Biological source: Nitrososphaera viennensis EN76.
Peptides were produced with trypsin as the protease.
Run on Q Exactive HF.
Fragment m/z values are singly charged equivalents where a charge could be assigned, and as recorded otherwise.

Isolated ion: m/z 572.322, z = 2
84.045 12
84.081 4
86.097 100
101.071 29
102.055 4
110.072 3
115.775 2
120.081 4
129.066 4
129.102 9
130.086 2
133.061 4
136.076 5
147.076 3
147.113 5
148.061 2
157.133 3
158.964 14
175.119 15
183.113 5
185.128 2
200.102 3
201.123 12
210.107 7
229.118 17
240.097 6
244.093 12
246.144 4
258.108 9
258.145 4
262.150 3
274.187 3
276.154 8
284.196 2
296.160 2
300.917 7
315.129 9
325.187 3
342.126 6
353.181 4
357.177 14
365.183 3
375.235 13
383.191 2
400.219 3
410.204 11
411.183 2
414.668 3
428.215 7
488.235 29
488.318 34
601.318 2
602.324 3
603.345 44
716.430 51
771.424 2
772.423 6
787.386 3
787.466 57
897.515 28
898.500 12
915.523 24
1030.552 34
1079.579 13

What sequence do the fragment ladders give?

At charge 2+, a precursor m/z of 572.322 gives a neutral mass of 1142.629 Da.

From the C-terminus, the y series, with water plus one proton (19.018) as its origin:
y1 175.119: +156.101 = R
y2 274.187: +99.068 = V
y3 375.235: +101.048 = T
y4 488.318: +113.083 = L/I
y5 603.345: +115.027 = D
y6 716.430: +113.085 = L/I
y7 787.466: +71.036 = A
y8 915.523: +128.057 = Q
y9 1030.552: +115.029 = D
Gap between the last y ion and the whole peptide (MH+): 113.08 = L/I

The b-ion series, read from the N-terminus, with a start of 1.007 (one proton):
b2 229.118: +228.111 = a gap that could be D + L/I, or E + V, or M + P
b3 357.177: +128.059 = Q
b4 428.215: +71.038 = A

Answer: the peptide is IDQALDITVR, with calculated mass 1142.630 Da. Telling L from I takes more than these masses.

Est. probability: 99%
Ions assigned: 84.045 = imm. Q-NH3, 86.097 = imm. L/I, 101.071 = imm. Q, 157.133 = int(AL-CO), 175.119 = y1, 185.128 = int(AL), 200.102 = int(QA), 201.123 = a2, 229.118 = b2, 244.093 = int(DQ), 274.187 = y2, 315.129 = int(DQA), 357.177 = b3, 375.235 = y3, 400.219 = a4, 410.204 = b4-H2O, 411.183 = b4-NH3, 428.215 = b4, 488.318 = y4, 603.345 = y5, 716.430 = y6, 787.466 = y7, 897.515 = y8-H2O, 898.500 = y8-NH3, 915.523 = y8, 1030.552 = y9